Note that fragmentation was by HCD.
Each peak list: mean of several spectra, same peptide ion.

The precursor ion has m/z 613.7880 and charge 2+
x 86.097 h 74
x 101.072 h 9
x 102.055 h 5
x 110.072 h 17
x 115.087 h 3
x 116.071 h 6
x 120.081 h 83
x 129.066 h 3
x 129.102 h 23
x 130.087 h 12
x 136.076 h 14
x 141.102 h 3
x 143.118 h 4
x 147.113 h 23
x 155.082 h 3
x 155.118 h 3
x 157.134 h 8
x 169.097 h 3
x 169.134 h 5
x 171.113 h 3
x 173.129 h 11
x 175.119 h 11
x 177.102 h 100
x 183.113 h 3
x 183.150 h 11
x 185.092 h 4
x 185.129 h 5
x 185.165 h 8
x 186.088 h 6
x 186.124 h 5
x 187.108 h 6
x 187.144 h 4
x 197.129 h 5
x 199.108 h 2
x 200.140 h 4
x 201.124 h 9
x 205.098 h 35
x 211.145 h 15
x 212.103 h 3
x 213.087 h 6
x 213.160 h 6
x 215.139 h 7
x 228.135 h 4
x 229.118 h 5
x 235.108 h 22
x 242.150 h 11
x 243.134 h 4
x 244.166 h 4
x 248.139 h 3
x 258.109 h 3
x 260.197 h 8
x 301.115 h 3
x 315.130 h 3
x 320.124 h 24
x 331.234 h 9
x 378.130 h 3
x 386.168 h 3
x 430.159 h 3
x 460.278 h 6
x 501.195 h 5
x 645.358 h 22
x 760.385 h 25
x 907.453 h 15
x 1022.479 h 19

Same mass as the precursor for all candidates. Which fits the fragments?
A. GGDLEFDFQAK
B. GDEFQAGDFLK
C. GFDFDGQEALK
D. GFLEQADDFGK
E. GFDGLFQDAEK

C, peptide GFDFDGQEALK. How many b and y ions does each candidate match? 1 for A, 2 for B, 10 for C, 3 for D and 5 for E.

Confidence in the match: confident
Peak annotations: 147.113 y1 | 260.197 y2 | 331.234 y3 | 460.278 y4 | 645.358 y6 | 760.385 y7 | 907.453 y8 | 1022.479 y9 | 205.098 b2 | 320.124 b3 | 129.102 y1-H2O | 130.087 y1-NH3 | 177.102 a2 | 157.134 internal AL-CO | 185.129 internal AL | 186.088 internal GQ | 258.109 internal QE | 301.115 internal DGQ | 315.130 internal GQE | 378.130 internal DFD | 386.168 internal GQEA | 430.159 internal DGQE | 86.097 immonium L/I | 101.072 immonium Q | 102.055 immonium E | 120.081 immonium F